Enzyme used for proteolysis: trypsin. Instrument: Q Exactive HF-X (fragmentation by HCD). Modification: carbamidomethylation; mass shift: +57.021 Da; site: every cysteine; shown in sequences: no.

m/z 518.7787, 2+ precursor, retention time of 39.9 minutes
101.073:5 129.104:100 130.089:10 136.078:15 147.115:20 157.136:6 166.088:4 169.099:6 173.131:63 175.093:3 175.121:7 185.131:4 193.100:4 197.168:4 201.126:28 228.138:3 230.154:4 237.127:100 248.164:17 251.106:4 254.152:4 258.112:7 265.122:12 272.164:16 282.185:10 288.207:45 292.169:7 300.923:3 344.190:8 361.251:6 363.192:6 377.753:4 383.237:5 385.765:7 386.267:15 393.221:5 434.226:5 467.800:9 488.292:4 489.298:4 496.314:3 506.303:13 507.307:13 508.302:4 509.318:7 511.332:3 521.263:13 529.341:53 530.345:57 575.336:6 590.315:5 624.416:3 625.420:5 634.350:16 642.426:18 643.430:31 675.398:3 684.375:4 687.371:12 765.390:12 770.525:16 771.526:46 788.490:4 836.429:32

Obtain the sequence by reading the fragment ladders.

Taking the precursor at m/z 518.7787 with its charge of 2+, we get a neutral mass of 1035.543 Da.

y ions in order from the C-terminus, measured from water plus a proton (19.018):
y1 147.115: +128.097 = K
y3 363.192: +216.077 = a gap that fits D + T, or E + S (order open)
y4 434.226: +71.034 = A
y5 521.263: +87.037 = S
y6 634.350: +113.087 = L/I
y7 765.390: +131.040 = M
y8 836.429: +71.039 = A
From the last y ion to the whole peptide (MH+): 200.12 = a gap that fits L/I + S, or T + V (order open)

b ladder as read from the N-terminus, with a proton (1.007) as the base:
b2 201.126: +200.119 = a gap that fits L/I + S, or T + V (order open)
b3 272.164: +71.038 = A

Partial sequence: [200.119 Da]AMLSA[216.077 Da]K. L stands for leucine or isoleucine, which have the same mass.

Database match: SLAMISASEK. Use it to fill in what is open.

The gap of 200.119 is SL, calculated 200.116.
The gap of 216.077 is SE, calculated 216.075.
The peptide's calculated mass is 1035.527 Da.

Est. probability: 99%
Peak labels: 129.10 y1-H2O+; 130.09 y1-NH3+; 147.12 y1+; 173.13 a2+; 201.13 b2+; 254.15 b3-H2O+; 272.16 b3+; 363.19 y3+; 434.23 y4+; 521.26 y5+; 634.35 y6+; 765.39 y7+; 836.43 y8+
Another precursor seems to contribute: TYKIPALTK (2+, m/z 517.82): 248.16 y2+; 265.12 b2+; 361.25 y3+; 393.22 b3+; 506.30 b4+; 529.34 y5+; 642.43 y6+; 770.53 y7+